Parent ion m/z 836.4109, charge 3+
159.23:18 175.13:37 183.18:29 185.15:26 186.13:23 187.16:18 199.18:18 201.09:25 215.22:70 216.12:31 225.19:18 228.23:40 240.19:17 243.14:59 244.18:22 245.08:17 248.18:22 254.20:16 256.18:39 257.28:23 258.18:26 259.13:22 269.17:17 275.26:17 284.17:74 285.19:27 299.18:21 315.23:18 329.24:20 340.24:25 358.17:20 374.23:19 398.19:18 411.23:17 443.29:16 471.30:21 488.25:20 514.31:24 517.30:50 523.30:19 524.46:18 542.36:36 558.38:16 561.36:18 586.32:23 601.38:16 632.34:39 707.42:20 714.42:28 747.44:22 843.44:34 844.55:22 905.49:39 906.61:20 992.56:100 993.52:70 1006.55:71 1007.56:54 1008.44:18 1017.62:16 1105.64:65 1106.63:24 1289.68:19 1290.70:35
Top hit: TTVFHQEYPWILSASDDQTIR
Match probability: 99%
Elemental formula: C113H167N29O36
Calculated monoisotopic mass: 2506.2129 Da
Error: -0.8 ppm
Cleavages seen: 12 of 20
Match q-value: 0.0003
Protein match: Coatomer subunit alpha (550806, A0A7M7R704)
Precursor neutral mass: 2506.211 Da
What each peak is:
m/z 992.56: y9
m/z 284.17: b3-H2O
m/z 1006.55: b8
m/z 993.52: y9 iso1
m/z 1105.64: y10
m/z 1007.56: b8 iso1
m/z 517.30: y4
m/z 905.49: y8
m/z 632.34: y5
m/z 175.13: y1
m/z 843.44: b7
m/z 714.42: b6
m/z 185.15: b2-H2O
m/z 1106.63: y10 iso1
m/z 586.32: b5
m/z 844.55: b7 iso1
m/z 747.44: y6
m/z 906.61: y8 iso1
m/z 1289.68: b10
m/z 374.23: y6(2+)
m/z 159.23: immonium W
m/z 558.38: a5

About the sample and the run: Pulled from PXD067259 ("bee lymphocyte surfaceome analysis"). The origin of the sample is Apis mellifera. Sample details: material: hemocytes; extract: cell-surface tryptic shaving peptides. The proteins had been digested by trypsin. The measurements used Orbitrap Exploris 240 as the mass spectrometer and HCD for fragmentation. Expect fragment mass errors of up to 0.5 m/z.